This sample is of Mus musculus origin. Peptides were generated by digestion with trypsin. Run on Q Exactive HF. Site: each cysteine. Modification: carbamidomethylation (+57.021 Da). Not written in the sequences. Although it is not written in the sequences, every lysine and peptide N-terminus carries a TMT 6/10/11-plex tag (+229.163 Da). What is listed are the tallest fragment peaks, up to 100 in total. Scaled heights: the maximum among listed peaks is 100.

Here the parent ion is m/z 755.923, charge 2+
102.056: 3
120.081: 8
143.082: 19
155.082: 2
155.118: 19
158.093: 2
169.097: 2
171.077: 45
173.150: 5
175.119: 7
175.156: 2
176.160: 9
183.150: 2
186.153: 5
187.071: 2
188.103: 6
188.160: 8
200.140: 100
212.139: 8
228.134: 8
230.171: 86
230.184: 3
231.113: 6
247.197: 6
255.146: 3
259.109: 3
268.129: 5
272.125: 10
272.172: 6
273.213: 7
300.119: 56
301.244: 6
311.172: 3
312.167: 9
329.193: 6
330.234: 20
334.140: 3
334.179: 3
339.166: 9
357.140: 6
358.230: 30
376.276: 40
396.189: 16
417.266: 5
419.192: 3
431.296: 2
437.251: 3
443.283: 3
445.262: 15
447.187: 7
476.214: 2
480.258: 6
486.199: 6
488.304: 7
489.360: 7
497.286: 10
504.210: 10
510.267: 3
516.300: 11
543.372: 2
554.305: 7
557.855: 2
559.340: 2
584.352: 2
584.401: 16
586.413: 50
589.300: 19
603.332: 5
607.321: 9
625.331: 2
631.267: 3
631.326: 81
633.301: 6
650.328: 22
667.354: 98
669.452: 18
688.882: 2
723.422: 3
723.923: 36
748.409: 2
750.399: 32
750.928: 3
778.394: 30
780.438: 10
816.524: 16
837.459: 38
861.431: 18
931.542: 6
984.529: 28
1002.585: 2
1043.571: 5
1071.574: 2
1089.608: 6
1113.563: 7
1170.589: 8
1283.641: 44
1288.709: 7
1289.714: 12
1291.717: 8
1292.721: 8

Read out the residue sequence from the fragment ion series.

The precursor ion at m/z 755.923 carries charge 2+, so its neutral mass is 1509.831 Da.

For the y series, read from the C-terminus and start from water plus a proton (19.018):
y1 376.276: +357.258 = K(+229.16)
y2 489.360: +113.084 = L/I
y3 586.413: +97.053 = P
Difference between MH+ and the last y ion: 924.43 = a gap, not read here

Beginning at a proton (1.007), read the b ions from the N-terminus:
b1 358.230: +357.223 = Q with the terminal +229.16
b2 445.262: +87.032 = S
b3 516.300: +71.038 = A
b4 631.326: +115.026 = D
b5 778.394: +147.068 = F

From b 778.394, y 586.413 and the neutral mass: 147.04 = M(+15.99)

Peptide: QSADFM(+15.99)PLK | calculated mass: 1509.827 Da. Telling L from I takes more than these masses.

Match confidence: high, 99%
Assignments: whole tag 230.171, b4 631.326, y3 586.413, y1 376.276, p-64^2 723.923, a5 750.399, b1 358.230, b5 778.394, a1 330.234, b6-64 861.431, y4-64 669.452, y5-64 816.524, b2 445.262, b3 516.300, imm F 120.081, a3 488.304, y2 489.360, y6-64 931.542, a4 603.332, a2 417.266, int. ADF 334.140, b8-64 1071.574, y7-64 1002.585